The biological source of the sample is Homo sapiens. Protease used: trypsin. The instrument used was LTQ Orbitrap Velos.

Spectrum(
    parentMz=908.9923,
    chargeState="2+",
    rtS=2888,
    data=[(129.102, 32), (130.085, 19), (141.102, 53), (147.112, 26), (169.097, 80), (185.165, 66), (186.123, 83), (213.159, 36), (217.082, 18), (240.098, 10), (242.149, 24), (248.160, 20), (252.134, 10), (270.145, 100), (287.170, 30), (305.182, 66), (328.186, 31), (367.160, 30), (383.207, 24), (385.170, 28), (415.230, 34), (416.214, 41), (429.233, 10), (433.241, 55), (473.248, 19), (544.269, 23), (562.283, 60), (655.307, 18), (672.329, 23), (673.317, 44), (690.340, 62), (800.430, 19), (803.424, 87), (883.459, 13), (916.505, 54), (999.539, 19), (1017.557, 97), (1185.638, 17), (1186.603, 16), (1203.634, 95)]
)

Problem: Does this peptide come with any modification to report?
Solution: Yes, the peptide has carbamidomethylation on K5.

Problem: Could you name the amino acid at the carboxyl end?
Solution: Residue: lysine (K).

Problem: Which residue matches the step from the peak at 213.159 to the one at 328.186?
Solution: The spacing of 115.027 matches aspartate (D), whose residue mass is 115.027.

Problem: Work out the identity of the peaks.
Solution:
| m/z | ion |
|---|---|
| 147.11 | y(1) +K |
| 248.16 | y(2) +T |
| 305.18 | y(3) +G |
| 433.24 | y(4) +Q |
| 562.28 | y(5) +E |
| 690.34 | y(6) +Q |
| 803.42 | y(7) +L |
| 916.51 | y(8) +L |
| 1017.56 | y(9) +T |
| 1203.63 | y(10) +W |
| 213.16 | b(2) +VL |
| 328.19 | b(3) +D |
| 429.23 | b(4) +T |
| 800.43 | b(6) +K(+57.02)W |
| 129.10 | y(1)-18 |
| 130.09 | y(1)-17 |
| 287.17 | y(3)-18 |
| 415.23 | y(4)-18 |
| 416.21 | y(4)-17 |
| 544.27 | y(5)-18 |
| 672.33 | y(6)-18 |
| 673.32 | y(6)-17 |
| 999.54 | y(9)-18 |
| 1186.60 | y(10)-17 |
| 883.46 | b(7)-18 |
| 185.17 | a(2) |
| 217.08 | int(DT) |
| 242.15 | int(LQ) |
| 473.25 | int(TK(+57.02)W) |

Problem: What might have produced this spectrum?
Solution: VLDTK(+57.02)WTLLQEQGTK, 90%